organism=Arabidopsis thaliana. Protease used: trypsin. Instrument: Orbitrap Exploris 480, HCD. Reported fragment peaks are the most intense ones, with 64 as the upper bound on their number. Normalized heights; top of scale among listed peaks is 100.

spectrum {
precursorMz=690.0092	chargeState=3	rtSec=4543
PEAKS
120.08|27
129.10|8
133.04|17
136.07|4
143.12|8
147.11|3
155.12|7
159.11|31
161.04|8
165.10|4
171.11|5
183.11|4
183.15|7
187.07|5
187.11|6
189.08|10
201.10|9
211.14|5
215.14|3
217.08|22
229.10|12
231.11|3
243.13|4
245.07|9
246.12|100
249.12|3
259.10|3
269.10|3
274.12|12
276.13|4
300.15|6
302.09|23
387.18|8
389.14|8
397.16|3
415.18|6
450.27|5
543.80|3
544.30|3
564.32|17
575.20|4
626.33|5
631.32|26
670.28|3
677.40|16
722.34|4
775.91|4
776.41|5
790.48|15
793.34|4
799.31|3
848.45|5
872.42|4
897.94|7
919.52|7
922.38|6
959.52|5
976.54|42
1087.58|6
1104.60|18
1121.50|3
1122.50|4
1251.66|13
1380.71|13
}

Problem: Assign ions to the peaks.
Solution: y1 +K (147.11) | y3 +FR (450.27) | y4 +N (564.32) | y5 +L (677.40) | y6 +L (790.48) | y7 +E (919.52) | y8 +G (976.54) | y9 +Q (1104.60) | y10 +F (1251.66) | y10^2+ (626.33) | y11 +E (1380.71) | y13^2+ +GI (775.91) | y15^2+ +DE (897.94) | b2 +C(+57.02)I (274.12) | b3 +D (389.14) | b5 +EG (575.20) | y1-18 (129.10) | y8-17 (959.52) | y9-17 (1087.58) | y9-18^2+ (543.80) | y9-17^2+ (544.30) | b6-18 (670.28) | b7-18 (799.31) | a1 (133.04) | a2 (246.12) | internal-GI-28 (143.12) | internal-GI (171.11) | internal-EG (187.07) | internal-DE-28 (217.08) | internal-DE (245.07) | internal-FQ (276.13) | internal-EGI (300.15) | internal-DEG (302.09) | internal-IDEG (415.18) | F immonium (120.08) | y13^2+ isotope (776.41)

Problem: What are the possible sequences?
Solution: C(+57.02)IDEGIEFQGELLNFRK
Confidence: almost certain
Also possible: none

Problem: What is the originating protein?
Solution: Adagio protein 1 (ADO1, Q94BT6), residues 110 to 126; number of other genes with the same peptide: 2.